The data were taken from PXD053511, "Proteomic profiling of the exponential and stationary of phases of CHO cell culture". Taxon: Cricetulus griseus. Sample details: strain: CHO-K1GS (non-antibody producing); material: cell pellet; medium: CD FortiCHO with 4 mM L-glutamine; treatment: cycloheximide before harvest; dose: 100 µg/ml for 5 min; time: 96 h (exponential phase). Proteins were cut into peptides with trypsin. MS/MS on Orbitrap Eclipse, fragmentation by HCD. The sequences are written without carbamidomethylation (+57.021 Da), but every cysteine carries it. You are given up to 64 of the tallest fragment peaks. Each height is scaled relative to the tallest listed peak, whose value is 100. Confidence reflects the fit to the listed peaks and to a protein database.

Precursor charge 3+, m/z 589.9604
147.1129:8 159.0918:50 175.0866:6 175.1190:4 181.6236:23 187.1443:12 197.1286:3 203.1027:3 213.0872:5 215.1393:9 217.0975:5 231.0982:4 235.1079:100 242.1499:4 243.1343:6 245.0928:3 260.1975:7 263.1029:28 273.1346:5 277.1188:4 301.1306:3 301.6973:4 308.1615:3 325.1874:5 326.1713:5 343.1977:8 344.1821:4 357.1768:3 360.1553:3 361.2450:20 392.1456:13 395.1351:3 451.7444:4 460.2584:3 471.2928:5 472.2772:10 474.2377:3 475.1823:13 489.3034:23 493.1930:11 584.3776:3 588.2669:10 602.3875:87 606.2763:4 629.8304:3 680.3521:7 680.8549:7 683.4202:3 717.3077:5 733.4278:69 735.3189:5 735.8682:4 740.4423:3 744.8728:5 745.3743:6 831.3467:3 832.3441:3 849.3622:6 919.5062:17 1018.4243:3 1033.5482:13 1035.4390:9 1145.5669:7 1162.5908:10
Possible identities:
1. DFETLENWMLQTLK, high
Formula: C80H122N18O25S; Calculated monoisotopic mass: 1766.8549 Da; Precursor mass error: +2.5 ppm; Matched intensity: 92%; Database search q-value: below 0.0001
Ions assigned: [(147.1129, "y1"), (159.0918, "imm(W)"), (187.1443, "internal TL-CO"), (197.1286, "internal TL-H2O"), (203.1027, "internal ET-CO"), (213.0872, "internal ET-H2O"), (215.1393, "internal TL"), (231.0982, "internal ET"), (235.1079, "a2"), (242.1499, "internal LQ"), (243.1343, "internal LE"), (245.0928, "b2-H2O"), (260.1975, "y2"), (263.1029, "b2"), (273.1346, "internal NW-CO"), (277.1188, "internal FE"), (301.1306, "internal NW"), (301.6973, "y5++"), (325.1874, "internal LQT-H2O"), (326.1713, "internal ETL-H2O"), (343.1977, "internal LQT"), (344.1821, "internal ETL"), (357.1768, "internal LEN"), (361.2450, "y3"), (392.1456, "b3"), (451.7444, "y7-NH3++"), (460.2584, "y7++"), (471.2928, "y4-H2O"), (472.2772, "y4-NH3"), (474.2377, "internal MLQT"), (475.1823, "b4-H2O"), (489.3034, "y4"), (493.1930, "b4"), (584.3776, "y5-H2O"), (588.2669, "b5-H2O"), (602.3875, "y5"), (606.2763, "b5"), (629.8304, "y10-NH3++"), (680.3521, "y11-NH3++"), (680.8549, "y11-NH3++ M+1"), (717.3077, "b6-H2O"), (733.4278, "y6"), (735.3189, "b6"), (744.8728, "y12-NH3++"), (745.3743, "y12-NH3++ M+1"), (831.3467, "b7-H2O"), (832.3441, "b7-NH3"), (849.3622, "b7"), (919.5062, "y7"), (1018.4243, "b8-NH3"), (1033.5482, "y8"), (1035.4390, "b8"), (1145.5669, "y9-NH3"), (1162.5908, "y9")]